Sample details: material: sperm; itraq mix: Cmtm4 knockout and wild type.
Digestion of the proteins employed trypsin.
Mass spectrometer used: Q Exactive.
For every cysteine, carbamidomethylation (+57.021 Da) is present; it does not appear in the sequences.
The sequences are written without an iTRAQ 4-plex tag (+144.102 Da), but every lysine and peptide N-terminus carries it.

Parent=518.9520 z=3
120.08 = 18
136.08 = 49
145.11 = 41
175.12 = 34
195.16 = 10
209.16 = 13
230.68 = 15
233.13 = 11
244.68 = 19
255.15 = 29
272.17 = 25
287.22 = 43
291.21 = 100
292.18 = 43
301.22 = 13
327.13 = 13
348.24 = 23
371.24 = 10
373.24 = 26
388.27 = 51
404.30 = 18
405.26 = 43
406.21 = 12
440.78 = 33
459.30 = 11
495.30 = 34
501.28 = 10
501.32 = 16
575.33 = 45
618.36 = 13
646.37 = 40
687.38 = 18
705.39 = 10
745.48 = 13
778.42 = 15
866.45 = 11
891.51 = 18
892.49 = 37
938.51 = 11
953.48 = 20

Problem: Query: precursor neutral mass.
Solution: 1553.834 Da; that is (m/z − 1.00728) times 3.

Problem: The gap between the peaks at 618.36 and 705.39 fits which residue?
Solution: The distance between the peaks is 87.03, which fits the residue mass of serine (S), 87.03.

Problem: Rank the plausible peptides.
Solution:
- SSSLVSPYMAPK (prob. 99%)

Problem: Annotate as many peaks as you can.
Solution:
y1: 291.21
y2: 388.27
imm(Y): 136.08
y9²⁺: 575.33
tag ion: 145.11
b6-H2O: 687.38
b5: 618.36
b3: 406.21
y3: 459.30
b6: 705.39
b4-H2O: 501.28
y2-NH3: 371.24

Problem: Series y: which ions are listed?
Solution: y1, y2, y3 and y9.

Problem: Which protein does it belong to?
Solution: Nucleoside diphosphate kinase homolog 7 (Nme7, Q9QXL8), residues 9 to 20.

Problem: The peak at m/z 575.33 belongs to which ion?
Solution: m/z: 575.33 | Ion: y9²⁺ | Description: the last 9 residues (LVSPYMAPK), charge 2+

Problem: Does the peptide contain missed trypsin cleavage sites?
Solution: There are none.